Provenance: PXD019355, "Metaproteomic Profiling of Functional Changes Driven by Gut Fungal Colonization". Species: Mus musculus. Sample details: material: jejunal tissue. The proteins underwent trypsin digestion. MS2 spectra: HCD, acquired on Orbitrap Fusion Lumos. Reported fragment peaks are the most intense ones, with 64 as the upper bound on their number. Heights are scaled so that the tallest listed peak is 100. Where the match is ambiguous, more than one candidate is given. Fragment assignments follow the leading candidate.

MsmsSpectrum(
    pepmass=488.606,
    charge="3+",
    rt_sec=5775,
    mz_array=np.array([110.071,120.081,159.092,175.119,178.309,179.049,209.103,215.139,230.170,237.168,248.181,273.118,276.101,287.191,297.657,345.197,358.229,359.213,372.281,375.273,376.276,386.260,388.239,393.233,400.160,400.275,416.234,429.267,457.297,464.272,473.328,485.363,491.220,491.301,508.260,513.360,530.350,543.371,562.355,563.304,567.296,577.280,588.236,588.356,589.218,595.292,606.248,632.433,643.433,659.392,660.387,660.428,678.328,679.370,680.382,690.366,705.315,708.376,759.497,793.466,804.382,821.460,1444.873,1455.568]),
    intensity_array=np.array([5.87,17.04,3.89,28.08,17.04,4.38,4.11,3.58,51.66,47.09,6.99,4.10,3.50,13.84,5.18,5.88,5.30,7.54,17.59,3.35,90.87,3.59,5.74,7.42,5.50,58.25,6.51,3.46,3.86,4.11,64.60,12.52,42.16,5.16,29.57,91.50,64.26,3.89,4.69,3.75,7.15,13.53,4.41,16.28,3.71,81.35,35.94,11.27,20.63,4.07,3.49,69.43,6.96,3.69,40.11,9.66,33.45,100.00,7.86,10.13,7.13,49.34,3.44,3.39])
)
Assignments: 175.119 y1 +R; 491.220 y4 +SND; 606.248 y5 +D; 705.315 y6 +V; 804.382 y7 +V; 287.191 b1 +[+229.1629]-G; 400.275 b2 +L; 513.360 b3 +I; 660.428 b4 +F; 759.497 b5 +V; 273.118 y2-17; 588.236 y5-18; 589.218 y5-17; 372.281 a2; 485.363 a3; 632.433 a4; 120.081 imm. F; 230.170 cleaved tag
Likeliest peptide: [+229.1629]-GLIFVVDSNDR
Probability correct: 0.99
Alternative assignments: none found
Elemental formula: C62[13C]4H107N16[15N]O20 | Share of listed intensity explained: 39% | Neutral mass: 1462.796 Da | Specificity: one end was not made by the enzyme | Residues the ladder does not order: S8-D10